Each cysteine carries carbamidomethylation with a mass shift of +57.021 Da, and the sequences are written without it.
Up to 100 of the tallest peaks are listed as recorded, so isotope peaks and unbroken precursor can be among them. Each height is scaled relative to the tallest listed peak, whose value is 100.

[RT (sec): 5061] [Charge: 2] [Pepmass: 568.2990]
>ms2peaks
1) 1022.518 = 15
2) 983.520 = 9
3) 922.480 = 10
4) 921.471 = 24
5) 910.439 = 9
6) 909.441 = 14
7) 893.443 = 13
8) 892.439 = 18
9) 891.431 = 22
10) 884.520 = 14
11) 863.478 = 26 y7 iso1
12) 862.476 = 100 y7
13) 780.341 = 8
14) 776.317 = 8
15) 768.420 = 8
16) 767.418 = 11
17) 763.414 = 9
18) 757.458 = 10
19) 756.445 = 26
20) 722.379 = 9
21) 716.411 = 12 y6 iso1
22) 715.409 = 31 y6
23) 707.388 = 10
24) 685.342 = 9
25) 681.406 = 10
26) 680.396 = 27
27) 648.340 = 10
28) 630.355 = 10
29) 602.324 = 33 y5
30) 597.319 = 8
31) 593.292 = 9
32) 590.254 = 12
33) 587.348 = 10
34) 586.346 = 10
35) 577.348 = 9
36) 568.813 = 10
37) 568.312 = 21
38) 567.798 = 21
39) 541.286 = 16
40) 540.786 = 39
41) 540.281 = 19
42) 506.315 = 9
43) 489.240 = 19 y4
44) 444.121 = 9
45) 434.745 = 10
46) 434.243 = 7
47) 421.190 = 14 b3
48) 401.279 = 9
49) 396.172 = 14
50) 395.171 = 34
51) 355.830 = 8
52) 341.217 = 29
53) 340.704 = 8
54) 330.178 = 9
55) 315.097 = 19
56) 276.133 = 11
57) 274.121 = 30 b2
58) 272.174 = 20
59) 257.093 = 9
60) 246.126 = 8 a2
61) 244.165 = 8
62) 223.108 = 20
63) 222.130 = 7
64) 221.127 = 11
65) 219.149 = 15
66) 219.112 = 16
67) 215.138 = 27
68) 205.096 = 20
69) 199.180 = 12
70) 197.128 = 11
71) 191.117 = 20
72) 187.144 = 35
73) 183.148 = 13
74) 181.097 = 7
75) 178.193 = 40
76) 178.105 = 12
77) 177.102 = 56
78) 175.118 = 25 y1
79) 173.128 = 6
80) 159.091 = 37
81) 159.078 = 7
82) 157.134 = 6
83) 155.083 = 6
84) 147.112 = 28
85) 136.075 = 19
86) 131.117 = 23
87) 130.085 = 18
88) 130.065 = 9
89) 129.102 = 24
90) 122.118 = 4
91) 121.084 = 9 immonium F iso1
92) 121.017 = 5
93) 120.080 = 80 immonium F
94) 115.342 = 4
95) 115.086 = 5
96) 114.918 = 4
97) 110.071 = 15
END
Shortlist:
1. LCFLLQADR, 0.99
Mods: only the fixed ones; Elemental formula: C50H82N14O14S; Source protein: Rod cGMP-specific 3',5'-cyclic phosphodiesterase subunit alpha (PDE6A, P16499); Protein's organism: Homo sapiens; Order taken from the database: L1-C2, Q6-D8

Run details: Origin (species): Homo sapiens. Sample details: material: retinal pigment epithelium, organelle-enriched fraction; clinical group: no AMD (Minnesota Grading System stage 1). The peptides result from digestion with trypsin. What were the spectra measured on? Orbitrap Fusion Lumos.